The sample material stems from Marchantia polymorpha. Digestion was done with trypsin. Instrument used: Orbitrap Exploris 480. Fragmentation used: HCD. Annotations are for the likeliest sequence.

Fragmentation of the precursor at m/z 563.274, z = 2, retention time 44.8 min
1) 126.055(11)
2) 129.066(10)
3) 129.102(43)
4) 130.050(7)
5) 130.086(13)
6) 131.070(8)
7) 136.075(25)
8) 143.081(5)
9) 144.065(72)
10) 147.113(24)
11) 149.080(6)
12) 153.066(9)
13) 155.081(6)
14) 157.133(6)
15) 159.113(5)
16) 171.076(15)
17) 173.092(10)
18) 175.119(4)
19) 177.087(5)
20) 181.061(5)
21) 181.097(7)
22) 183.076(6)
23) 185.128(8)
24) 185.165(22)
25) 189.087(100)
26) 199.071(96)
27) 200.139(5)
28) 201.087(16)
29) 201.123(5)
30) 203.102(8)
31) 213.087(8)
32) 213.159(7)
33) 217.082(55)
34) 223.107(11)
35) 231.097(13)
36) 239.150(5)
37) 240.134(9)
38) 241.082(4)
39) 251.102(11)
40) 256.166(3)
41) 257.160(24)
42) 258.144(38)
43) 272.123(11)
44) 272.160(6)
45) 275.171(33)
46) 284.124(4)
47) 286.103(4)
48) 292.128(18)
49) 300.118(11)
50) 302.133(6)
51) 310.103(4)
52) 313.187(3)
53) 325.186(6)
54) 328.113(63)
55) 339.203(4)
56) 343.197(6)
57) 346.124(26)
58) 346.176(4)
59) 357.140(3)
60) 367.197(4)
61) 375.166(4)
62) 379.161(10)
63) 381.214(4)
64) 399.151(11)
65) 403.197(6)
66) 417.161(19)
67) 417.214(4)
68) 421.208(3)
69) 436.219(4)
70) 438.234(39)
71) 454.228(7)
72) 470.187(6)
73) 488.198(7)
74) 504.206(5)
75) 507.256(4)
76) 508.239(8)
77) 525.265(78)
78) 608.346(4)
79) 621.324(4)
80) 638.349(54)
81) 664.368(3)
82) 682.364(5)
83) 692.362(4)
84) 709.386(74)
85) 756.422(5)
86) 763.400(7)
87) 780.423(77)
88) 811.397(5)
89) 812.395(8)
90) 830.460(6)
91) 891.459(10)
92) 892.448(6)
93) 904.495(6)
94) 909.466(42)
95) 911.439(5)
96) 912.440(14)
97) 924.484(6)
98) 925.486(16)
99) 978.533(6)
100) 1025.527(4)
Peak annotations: y1 at 147.113 | y2 at 275.171 | y3 at 438.234 | y4 at 525.265 | y5 at 638.349 | y6 at 709.386 | y7 at 780.423 | y8 at 909.466 | b2 at 217.082 | b3 at 346.124 | b4 at 417.161 | b5 at 488.198 | y1-H2O at 129.102 | y1-NH3 at 130.086 | y2-H2O at 257.160 | y2-NH3 at 258.144 | y3-NH3 at 421.208 | y4-H2O at 507.256 | y4-NH3 at 508.239 | y5-NH3 at 621.324 | y6-NH3 at 692.362 | y7-NH3 at 763.400 | y8-H2O at 891.459 | b2-H2O at 199.071 | b3-H2O at 328.113 | b4-H2O at 399.151 | b5-H2O at 470.187 | a2 at 189.087 | internal AA at 143.081 | internal AL-CO at 157.133 | internal EA-CO at 173.092 | internal EA-H2O at 183.076 | internal AL at 185.128 | internal EA at 201.087 | internal LS at 201.123 | internal TE-CO at 203.102 | internal TE-H2O at 213.087 | internal SY-CO at 223.107 | internal TE at 231.097 | internal SY at 251.102 | internal AAL at 256.166 | internal EAA at 272.123 | internal ALS at 272.160 | internal TEA-H2O at 284.124 | internal YQ at 292.128 | internal TEA at 302.133 | internal AALS at 343.197 | internal SYQ at 379.161 | imm Y at 136.075
Top hit: DTEAALSYQK
P(correct): 99%
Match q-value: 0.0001 | From protein: MalT-like TPR region domain-containing protein (AXG93_4295s1260, A0A176WC15) | Organism: Marchantia polymorpha